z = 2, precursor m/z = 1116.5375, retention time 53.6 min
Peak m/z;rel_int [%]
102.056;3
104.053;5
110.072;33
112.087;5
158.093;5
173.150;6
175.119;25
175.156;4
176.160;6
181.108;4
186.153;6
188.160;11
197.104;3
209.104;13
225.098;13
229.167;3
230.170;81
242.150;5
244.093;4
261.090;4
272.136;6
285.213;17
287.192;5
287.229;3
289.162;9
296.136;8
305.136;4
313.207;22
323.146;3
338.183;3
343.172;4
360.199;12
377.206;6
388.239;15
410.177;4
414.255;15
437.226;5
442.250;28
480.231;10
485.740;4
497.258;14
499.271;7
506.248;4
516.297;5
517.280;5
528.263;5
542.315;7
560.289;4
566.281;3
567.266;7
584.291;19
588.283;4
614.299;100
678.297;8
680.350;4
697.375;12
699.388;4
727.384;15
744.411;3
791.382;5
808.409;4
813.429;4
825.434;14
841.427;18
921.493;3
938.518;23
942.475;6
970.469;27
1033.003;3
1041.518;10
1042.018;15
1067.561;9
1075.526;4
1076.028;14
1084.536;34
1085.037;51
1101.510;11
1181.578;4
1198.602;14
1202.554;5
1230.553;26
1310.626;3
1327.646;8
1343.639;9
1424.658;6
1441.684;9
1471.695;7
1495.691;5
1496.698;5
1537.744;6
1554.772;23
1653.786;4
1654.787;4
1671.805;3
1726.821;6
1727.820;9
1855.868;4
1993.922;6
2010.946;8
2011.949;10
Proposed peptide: (+229.16)-M(+15.99)EGDLNEMEIQLSHANR
ID confidence: firm
Formula: C88[13C]4H151N26[15N]O33S2
Error: +4.1 ppm
Cleavages seen: 15 of 16
Residues whose order the peaks leave open: G3-D4
Peak assignments: 102.06 imm(E), 104.05 imm(M), 110.07 imm(H), 112.09 imm(R-NH3), 158.09 y1-NH3, 175.12 y1, 230.17 cleaved tag, 272.14 y2-NH3, 289.16 y2, 296.14 int SHA, 323.15 int HAN, 338.18 int LSH, 343.17 y3-NH3, 360.20 y3, 377.21 b1, 410.18 int SHAN, 442.25 b2-CH4SO, 480.23 y4-NH3, 497.26 y4, 499.27 b3-CH4SO, 506.25 b2, 566.28 y5-H2O, 567.27 y5-NH3, 584.29 y5, 614.30 b4-CH4SO, 678.30 b4, 680.35 y6-NH3, 697.38 y6, 727.38 b5-CH4SO, 791.38 b5, 808.41 y7-NH3, 825.43 y7, 841.43 b6-CH4SO, 921.49 y8-NH3, 938.52 y8, 970.47 b7-CH4SO, 1067.56 y9, 1084.54 prec-CH4SO 2+, 1085.04 prec-CH4SO 2+ isotope, 1101.51 b8-CH4SO, 1181.58 y10-NH3, 1198.60 y10, 1230.55 b9-CH4SO, 1310.63 y11-NH3, 1327.65 y11, 1343.64 b10-CH4SO, 1424.66 y12-NH3, 1441.68 y12, 1471.70 b11-CH4SO, 1537.74 y13-NH3, 1554.77 y13, 1671.81 b13-CH4SO, 1726.82 y15, 1727.82 y15 isotope, 1855.87 y16

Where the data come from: Species of origin: Mus musculus. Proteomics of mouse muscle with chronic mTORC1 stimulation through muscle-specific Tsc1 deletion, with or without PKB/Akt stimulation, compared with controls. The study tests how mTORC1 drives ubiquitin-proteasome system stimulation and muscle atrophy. Digestion enzyme: trypsin. The instrument in this experiment was Q Exactive HF.